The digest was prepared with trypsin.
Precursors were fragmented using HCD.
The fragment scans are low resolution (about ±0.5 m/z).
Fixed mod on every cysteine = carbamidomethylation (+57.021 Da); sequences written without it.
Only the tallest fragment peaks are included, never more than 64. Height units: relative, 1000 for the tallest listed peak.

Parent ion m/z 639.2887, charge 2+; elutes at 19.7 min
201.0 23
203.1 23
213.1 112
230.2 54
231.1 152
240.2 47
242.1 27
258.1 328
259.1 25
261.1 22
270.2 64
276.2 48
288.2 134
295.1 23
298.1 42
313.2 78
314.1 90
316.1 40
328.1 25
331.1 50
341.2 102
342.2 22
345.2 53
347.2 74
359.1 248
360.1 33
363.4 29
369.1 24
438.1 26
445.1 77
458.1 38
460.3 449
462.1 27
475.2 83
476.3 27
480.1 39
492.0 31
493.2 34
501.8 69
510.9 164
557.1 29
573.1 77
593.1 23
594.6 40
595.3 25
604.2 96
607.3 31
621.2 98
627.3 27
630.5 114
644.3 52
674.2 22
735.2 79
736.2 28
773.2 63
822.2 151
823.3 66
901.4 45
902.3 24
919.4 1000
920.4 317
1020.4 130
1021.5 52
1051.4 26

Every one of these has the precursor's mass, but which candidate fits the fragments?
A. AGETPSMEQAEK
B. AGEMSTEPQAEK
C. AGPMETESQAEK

AGETPSMEQAEK, labeled A. Matching b and y ions: 13 for A, 9 for B and 4 for C.

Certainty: 0.99
Labelled peaks: 230.2 -> a3, 240.2 -> b3-H2O, 258.1 -> b3, 276.2 -> y2, 331.1 -> a4, 341.2 -> b4-H2O, 347.2 -> y3, 359.1 -> b4, 360.1 -> b4 M+1, 438.1 -> b5-H2O, 460.3 -> y8^2, 475.2 -> y4, 476.3 -> y4 M+1, 510.9 -> y9^2, 604.2 -> y5 or y11^2, 630.5 -> precursor-H2O^2, 674.2 -> b7, 822.2 -> y7, 823.3 -> y7 M+1, 901.4 -> y8-H2O, 919.4 -> y8, 920.4 -> y8 M+1, 1020.4 -> y9, 1021.5 -> y9 M+1